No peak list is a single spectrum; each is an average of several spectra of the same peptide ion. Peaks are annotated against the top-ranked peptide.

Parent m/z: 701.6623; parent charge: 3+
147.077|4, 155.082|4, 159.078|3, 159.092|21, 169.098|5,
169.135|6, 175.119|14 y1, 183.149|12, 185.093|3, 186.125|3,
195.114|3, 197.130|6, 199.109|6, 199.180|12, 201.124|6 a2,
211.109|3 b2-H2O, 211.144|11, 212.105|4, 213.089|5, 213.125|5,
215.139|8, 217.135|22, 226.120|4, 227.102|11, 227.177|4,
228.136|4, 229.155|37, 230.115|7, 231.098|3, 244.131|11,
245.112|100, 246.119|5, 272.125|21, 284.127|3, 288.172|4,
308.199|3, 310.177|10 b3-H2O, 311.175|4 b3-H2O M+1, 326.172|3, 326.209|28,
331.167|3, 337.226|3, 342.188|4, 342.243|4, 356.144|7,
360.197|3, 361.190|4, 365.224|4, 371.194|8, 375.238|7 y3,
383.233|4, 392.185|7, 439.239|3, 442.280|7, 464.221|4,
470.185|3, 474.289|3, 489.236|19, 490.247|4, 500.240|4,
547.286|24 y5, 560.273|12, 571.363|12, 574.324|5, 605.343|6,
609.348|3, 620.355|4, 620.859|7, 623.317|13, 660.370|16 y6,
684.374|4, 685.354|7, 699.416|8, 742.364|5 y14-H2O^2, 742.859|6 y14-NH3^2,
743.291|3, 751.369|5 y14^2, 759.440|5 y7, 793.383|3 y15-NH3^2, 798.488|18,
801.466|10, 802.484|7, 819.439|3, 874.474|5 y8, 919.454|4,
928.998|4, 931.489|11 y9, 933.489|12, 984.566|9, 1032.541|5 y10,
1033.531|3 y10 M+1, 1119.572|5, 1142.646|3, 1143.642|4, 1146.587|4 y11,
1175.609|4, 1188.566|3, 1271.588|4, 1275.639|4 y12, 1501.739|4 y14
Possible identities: {"VEVE[Carboxy]TPEENTGDVIGDLSR": "75%", "VE[Carboxy]VETPEENTGDVIGDLSR": "15%"}
Localization is not certain.
Protein match: Elongation factor G (fusA, P0A6M8)

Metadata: The sample was sourced from Escherichia coli. Precursors were fragmented using HCD.